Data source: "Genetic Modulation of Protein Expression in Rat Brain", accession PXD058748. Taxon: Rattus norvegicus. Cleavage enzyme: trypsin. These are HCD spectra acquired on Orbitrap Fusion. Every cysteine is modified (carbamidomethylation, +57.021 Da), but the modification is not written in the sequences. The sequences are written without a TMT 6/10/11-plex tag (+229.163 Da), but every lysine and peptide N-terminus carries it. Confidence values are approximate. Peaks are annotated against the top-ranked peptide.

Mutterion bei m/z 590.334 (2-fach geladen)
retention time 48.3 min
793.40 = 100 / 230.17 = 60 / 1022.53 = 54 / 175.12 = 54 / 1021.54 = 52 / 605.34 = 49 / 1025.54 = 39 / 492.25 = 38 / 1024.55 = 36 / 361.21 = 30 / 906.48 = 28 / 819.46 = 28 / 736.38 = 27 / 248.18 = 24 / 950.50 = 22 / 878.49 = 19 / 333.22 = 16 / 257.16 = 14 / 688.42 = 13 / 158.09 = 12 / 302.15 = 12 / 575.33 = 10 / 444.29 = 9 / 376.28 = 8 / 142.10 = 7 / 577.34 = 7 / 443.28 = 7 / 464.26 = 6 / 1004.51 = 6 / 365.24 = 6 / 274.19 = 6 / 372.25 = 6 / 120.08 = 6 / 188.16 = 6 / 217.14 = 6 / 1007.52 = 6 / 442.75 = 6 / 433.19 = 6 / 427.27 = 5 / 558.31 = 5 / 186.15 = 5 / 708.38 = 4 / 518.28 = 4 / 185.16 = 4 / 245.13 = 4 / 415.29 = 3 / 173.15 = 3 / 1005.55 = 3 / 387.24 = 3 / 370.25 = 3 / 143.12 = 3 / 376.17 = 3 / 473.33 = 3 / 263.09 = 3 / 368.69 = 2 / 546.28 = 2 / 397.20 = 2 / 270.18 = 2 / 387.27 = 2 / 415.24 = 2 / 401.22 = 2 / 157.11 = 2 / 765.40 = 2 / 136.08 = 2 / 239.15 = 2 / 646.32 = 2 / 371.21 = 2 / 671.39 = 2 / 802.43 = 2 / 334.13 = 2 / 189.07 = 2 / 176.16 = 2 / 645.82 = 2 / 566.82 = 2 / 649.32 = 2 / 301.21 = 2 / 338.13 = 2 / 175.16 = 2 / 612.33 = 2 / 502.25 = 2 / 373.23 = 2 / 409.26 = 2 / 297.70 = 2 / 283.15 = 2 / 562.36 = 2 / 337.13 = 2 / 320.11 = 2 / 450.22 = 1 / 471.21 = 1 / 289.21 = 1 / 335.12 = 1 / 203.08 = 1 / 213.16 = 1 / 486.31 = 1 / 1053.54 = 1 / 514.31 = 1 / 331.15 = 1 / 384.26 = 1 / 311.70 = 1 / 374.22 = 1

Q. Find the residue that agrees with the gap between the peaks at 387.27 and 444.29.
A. The gap comes to 57.02. The residue that fits is glycine (G), residue mass 57.02.

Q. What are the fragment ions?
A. y1 = 175.12 | y2 = 274.19 | y3 = 387.27 | y4 = 444.29 | y5 = 575.33 | y6 = 688.42 | y7 = 819.46 | b1 = 361.21 | b2 = 492.25 | b3 = 605.34 | b4 = 736.38 | b5 = 793.40 | b6 = 906.48 | b7 = 1005.55 | y1-H2O = 157.11 | y1-NH3 = 158.09 | y2-NH3 = 257.16 | y3-NH3 = 370.25 | y4-NH3 = 427.27 | y5-NH3 = 558.31 | y6-NH3 = 671.39 | y7-NH3 = 802.43 | a1 = 333.22 | a2 = 464.26 | a3 = 577.34 | a4 = 708.38 | a5 = 765.40 | a6 = 878.49 | internal LV-CO = 185.16 | internal MG = 189.07 | internal LV = 213.16 | internal ML-CO = 217.14 | internal ML = 245.13 | internal GLV = 270.18 | internal LMG = 302.15 | internal MLM = 376.17 | internal MGLV = 401.22 | internal LMGL = 415.24 | internal MLMG = 433.19 | tag ion = 230.17

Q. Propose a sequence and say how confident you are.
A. MMLMGLVR (confident, 99%)